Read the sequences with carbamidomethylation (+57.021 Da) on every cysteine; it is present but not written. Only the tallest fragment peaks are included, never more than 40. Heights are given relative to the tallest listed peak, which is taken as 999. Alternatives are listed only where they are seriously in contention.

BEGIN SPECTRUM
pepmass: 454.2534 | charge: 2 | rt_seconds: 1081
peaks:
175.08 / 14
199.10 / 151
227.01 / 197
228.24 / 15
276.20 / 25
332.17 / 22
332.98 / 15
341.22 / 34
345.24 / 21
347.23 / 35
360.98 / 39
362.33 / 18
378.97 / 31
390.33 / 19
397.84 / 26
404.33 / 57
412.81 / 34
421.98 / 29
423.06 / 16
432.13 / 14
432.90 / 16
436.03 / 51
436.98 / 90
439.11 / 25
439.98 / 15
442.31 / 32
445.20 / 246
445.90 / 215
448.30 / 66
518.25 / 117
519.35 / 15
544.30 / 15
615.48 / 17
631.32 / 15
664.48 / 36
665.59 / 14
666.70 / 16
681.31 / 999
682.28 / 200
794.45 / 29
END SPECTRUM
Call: LLYNGATR
Assignment confidence: 0.99
Modified residues: none
Bonds covered: 6 of 7
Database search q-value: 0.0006
Precursor neutral mass: 906.492 Da
What each peak is: 276.20 y2, 347.23 y3, 404.33 y4, 518.25 y5, 681.31 y6, 341.22 y6(2+), 794.45 y7, 397.84 y7(2+), 227.01 b2, 332.17 y6-18(2+), 199.10 a2, 445.20 prec-18(2+), 519.35 y5+i, 682.28 y6+i

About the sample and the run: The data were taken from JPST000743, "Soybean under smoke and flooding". Gel-free/label-free proteomics of soybean root including hypocotyl; protein extraction, tryptic digestion, nanoLC-MS/MS on an LTQ Orbitrap. Sample conditions: organism: Glycine max. Proteolysis was carried out with trypsin. Mass spectrometer: LTQ Orbitrap. Expect fragment mass errors of up to 0.5 m/z.